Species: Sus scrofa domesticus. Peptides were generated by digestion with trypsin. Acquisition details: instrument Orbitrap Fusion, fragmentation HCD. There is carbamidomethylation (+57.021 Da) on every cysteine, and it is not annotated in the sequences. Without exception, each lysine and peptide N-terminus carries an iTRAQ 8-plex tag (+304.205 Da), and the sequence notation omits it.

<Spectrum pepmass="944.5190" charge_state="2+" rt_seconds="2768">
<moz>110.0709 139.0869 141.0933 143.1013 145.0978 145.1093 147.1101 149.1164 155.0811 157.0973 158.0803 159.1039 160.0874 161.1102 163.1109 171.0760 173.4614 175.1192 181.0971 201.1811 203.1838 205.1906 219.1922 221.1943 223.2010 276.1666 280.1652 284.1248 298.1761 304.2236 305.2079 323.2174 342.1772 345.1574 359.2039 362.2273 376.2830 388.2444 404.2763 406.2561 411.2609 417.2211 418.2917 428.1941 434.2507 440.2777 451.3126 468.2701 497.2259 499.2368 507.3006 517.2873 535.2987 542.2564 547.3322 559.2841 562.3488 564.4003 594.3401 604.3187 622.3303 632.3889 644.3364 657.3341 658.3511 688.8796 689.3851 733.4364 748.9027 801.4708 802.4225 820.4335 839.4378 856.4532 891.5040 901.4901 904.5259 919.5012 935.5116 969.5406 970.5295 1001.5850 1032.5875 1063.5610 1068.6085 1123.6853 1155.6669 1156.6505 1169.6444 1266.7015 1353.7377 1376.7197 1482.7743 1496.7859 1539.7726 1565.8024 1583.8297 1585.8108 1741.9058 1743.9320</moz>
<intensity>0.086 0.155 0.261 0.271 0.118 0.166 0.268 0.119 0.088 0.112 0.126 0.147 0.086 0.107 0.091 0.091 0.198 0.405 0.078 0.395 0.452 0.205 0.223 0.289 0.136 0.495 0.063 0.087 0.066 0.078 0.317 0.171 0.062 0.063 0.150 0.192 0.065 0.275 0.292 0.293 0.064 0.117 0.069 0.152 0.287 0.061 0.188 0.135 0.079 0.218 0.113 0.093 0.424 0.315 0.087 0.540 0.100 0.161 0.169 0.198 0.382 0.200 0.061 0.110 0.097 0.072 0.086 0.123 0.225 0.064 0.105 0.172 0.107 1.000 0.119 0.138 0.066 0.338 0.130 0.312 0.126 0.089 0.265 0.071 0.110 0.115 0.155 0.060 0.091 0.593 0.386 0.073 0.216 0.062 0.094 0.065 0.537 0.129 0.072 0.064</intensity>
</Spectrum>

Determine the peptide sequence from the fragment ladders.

The precursor at m/z 944.5190 with charge 2+ has a neutral mass of 1887.023 Da.

The y ladder begins at 19.018 (water plus a proton) and is read from the C-terminus:
y1 175.1192: +156.1014 = R
y2 276.1666: +101.0474 = T
y(n) 559.2841: +283.1175 = a mass that would fit P + W
y(n) 658.3511: +99.0670 = V
y(n) 856.4532: +198.1021 = a mass that would fit P + T
y(n) 969.5406: +113.0874 = L/I
y(n) 1068.6085: +99.0679 = V
y(n) 1169.6444: +101.0359 = T
y(n) 1266.7015: +97.0571 = P
y(n) 1353.7377: +87.0362 = S
y(n) 1482.7743: +129.0366 = E
From the final y ion to the full peptide (MH+): 405.26 = T with the terminal +304.21

b ions read from the N-terminal end; the starting point is a proton (1.007):
b1 406.2561: +405.2488 = T with the terminal +304.21
b2 535.2987: +129.0426 = E
b3 622.3303: +87.0316 = S
b5 820.4335: +198.1032 = a mass that would fit P + T
b6 919.5012: +99.0677 = V
b7 1032.5875: +113.0863 = L/I

These singly charged ions give only part of the sequence: TESPTVL<gap 198.1021>V<gap 283.1175>TR. Read L as L or I.

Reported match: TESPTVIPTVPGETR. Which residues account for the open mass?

Gap 198.1021 -> PT (198.100)
Gap 283.1175 -> PGE (283.117)
Whole peptide: calculated 1887.026 Da, measured 1887.023.

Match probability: 99%
Annotated peaks: y1 175.12; y2 276.17; y5 559.28; y6 658.35; y8 856.45; y9 969.54; y10 1068.61; y11 1169.64; y12 1266.70; y13 1353.74; y14 1482.77; b1 406.26; b2 535.30; b3 622.33; b5 820.43; b6 919.50; b7 1032.59; y5-NH3 542.26; y8-NH3 839.44; b2-H2O 517.29; b3-H2O 604.32; b5-H2O 802.42; b6-H2O 901.49; a2 507.30; a3 594.34; a6 891.50; precursor-H2O^2 935.51; internal PG 155.08; internal PTV-H2O 280.17; internal PGE 284.12; internal PTV 298.18; internal PTVI 411.26